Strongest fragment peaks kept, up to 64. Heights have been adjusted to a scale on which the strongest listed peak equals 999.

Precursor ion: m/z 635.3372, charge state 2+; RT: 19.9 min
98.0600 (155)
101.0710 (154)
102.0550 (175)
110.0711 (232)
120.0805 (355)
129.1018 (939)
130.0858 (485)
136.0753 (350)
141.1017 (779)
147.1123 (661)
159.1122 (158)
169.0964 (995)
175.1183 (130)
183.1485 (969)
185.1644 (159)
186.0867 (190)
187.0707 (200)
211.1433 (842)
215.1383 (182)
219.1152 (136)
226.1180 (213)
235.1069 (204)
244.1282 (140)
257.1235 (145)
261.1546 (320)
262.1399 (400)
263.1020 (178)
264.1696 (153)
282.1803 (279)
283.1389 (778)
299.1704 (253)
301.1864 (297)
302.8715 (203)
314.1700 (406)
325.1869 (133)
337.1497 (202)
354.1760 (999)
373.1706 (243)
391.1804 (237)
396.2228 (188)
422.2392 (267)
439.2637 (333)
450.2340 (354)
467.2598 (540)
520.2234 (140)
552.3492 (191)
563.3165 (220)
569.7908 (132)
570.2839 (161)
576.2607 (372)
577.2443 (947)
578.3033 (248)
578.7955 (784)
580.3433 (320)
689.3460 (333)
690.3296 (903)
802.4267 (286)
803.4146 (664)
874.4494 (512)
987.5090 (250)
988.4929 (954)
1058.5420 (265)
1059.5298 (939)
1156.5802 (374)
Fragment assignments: y1 at 147.1123, y2 at 262.1399, y3 at 391.1804, y4 at 520.2234, y5 at 577.2443, y6 at 690.3296, y7 at 803.4146, y8 at 874.4494, y9 at 988.4929, y10 at 1059.5298, y11 at 1156.5802, y11^2 at 578.7955, b2 at 211.1433, b3 at 282.1803, b4 at 396.2228, b5 at 467.2598, b6 at 580.3433, y1-H2O at 129.1018, y1-NH3 at 130.0858, y2-H2O at 244.1282, y3-H2O at 373.1706, y11-H2O^2 at 569.7908, y11-NH3^2 at 570.2839, b3-H2O at 264.1696, b5-NH3 at 450.2340, b6-NH3 at 563.3165, a2 at 183.1485, a5 at 439.2637, a6 at 552.3492, int(PA-CO) at 141.1017, int(PA) at 169.0964, int(AN) at 186.0867, int(GE) at 187.0707, int(ANA) at 257.1235, int(PAN) at 283.1389, int(NAL) at 299.1704, int(PANA) at 354.1760, immonium E at 102.0550
Candidates:
1. LPANALLGEEN(+0.98)K (high, 98%)
Chemical formula: C55H92N14O20; Precursor error: -1.1 ppm; Share of listed intensity explained: 75%; Bond coverage: 11 of 11; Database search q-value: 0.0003; From protein: Long-chain specific acyl-CoA dehydrogenase, mitochondrial (Acadl, P51174); Position in protein: 268-279; Species: Mus musculus; Stretches of unproven order: none

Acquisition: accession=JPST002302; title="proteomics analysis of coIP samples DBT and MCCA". The sample was prepared from Mus musculus. Sample conditions: genotype: wild type; treatment: anti-MCCA antibody pull-down. Proteolytic enzyme: trypsin. Measured on Q Exactive (HCD).